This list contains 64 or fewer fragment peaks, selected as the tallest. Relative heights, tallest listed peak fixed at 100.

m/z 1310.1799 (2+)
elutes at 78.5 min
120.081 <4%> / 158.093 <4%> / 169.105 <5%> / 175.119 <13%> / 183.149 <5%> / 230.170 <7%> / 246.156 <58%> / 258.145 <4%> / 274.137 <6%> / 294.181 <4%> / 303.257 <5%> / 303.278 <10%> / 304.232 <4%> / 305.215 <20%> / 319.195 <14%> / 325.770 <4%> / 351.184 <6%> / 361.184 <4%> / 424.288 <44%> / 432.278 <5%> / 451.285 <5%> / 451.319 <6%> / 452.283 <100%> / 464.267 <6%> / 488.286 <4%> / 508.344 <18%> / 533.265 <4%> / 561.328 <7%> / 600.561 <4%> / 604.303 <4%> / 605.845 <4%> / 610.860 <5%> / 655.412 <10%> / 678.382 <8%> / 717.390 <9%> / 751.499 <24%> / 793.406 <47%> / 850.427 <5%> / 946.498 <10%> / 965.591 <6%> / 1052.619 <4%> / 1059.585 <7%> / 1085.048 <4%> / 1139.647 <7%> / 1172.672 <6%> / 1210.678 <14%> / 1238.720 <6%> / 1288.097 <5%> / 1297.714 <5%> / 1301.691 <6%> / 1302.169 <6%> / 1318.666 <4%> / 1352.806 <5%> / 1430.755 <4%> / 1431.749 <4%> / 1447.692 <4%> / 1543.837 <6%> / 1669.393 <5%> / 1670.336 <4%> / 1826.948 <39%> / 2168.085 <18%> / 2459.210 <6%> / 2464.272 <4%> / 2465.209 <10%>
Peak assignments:
| m/z | ion |
|---|---|
| 175.119 | y1 |
| 246.156 | y2 |
| 361.184 | y3 |
| 533.265 | y5 |
| 604.303 | y6 |
| 717.390 | y7 |
| 946.498 | y9 |
| 1059.585 | y10 |
| 1172.672 | y11 |
| 1430.755 | y13 |
| 1543.837 | y14 |
| 1826.948 | y17 |
| 2168.085 | y20 |
| 452.283 | b1 |
| 678.382 | b3 |
| 793.406 | b4 |
| 850.427 | b5 |
| 1318.666 | b9 |
| 1447.692 | b10 |
| 158.093 | y1-NH3 |
| 424.288 | a1 |
| 120.081 | imm. F |
| 305.215 | cleaved tag |
| 1431.749 | y13 isotope |
Putative peptide: (+304.21)-FPEDGPELEEILTQLATADAR
Probability correct: 0.99
PTMs: a TMTpro tag on the N-terminus
Chemical formula: C109[13C]7H184N26[15N]2O40
Precursor mass error: +2.0 ppm
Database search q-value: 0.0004
Protein: Dipeptidyl peptidase 3 (DPP3, Q9NY33)
Organism: Homo sapiens
Neutral mass: 2618.345 Da
Order not fixed by the main ion series: P2-E3, P6-E7, T13-Q14, T17-A18

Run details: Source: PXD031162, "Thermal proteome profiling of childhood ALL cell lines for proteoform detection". Organism(s): Homo sapiens. Thermal proteome profiling of 20 childhood B cell precursor acute lymphoblastic leukemia cell lines was used to detect functional proteoform groups from peptide melting curves and to link proteoform thermal stability to drug sensitivity. Each TMTpro 16-plex set combines eight heating temperatures (41–63 °C) of two cell lines and was deeply fractionated by HiRIEF before LC-MS/MS. Conditions of this sample: material: cells; health: childhood B cell precursor acute lymphoblastic leukemia; extract: soluble protein after heat treatment; fraction: 55. The enzyme used for digestion was trypsin. Fragmentation was carried out by HCD, with Q Exactive HF as the instrument.